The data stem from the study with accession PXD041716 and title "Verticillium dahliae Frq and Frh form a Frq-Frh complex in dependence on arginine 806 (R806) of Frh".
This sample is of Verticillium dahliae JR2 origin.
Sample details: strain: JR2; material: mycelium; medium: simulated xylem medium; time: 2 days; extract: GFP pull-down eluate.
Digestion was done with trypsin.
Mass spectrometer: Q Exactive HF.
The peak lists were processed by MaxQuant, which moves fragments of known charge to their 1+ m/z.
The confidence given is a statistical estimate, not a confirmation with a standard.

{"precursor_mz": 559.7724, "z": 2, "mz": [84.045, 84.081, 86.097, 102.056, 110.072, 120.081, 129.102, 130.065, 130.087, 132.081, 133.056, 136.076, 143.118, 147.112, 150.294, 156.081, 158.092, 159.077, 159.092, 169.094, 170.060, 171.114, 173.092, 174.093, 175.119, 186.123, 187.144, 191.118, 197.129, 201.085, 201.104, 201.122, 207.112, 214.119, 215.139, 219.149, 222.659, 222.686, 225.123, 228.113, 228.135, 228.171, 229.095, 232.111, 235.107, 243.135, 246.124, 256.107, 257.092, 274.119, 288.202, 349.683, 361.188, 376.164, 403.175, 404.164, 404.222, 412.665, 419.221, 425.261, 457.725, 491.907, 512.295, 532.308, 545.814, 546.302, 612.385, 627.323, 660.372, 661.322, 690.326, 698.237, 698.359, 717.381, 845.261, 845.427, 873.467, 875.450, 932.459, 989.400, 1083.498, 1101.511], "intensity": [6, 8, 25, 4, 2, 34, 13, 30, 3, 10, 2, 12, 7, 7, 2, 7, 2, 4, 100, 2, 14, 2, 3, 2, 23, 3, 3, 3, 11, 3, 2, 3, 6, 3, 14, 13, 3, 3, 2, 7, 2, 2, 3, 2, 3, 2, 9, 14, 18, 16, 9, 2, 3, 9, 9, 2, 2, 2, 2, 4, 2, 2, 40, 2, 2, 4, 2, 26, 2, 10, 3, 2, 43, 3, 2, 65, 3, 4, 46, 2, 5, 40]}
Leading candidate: WSFADSHIR
Estimated probability: 99%
Modified residues: none
Formula: C51H71N15O14
Theoretical neutral mass: 1117.5305 Da
Share of listed intensity explained: 58%
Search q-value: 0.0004
Source protein: Cupin type-1 domain-containing protein (BJF96_g6168, A0A2J8DTG0)
Position in protein: 110-118
Species: Verticillium dahliae
Measured neutral mass: 1117.530 Da
Ion assignments:
175.119  y1
288.202  y2
425.261  y3
512.295  y4
627.323  y5
698.359  y6
349.683  y6++
845.427  y7
932.459  y8
274.119  b2
158.092  y1-NH3
457.725  y8-H2O++
256.107  b2-H2O
403.175  b3-H2O
246.124  a2
207.112  int. SF-CO
235.107  int. SF
86.097  Imm-L/I
110.072  Imm-H
120.081  Imm-F
159.092  Imm-W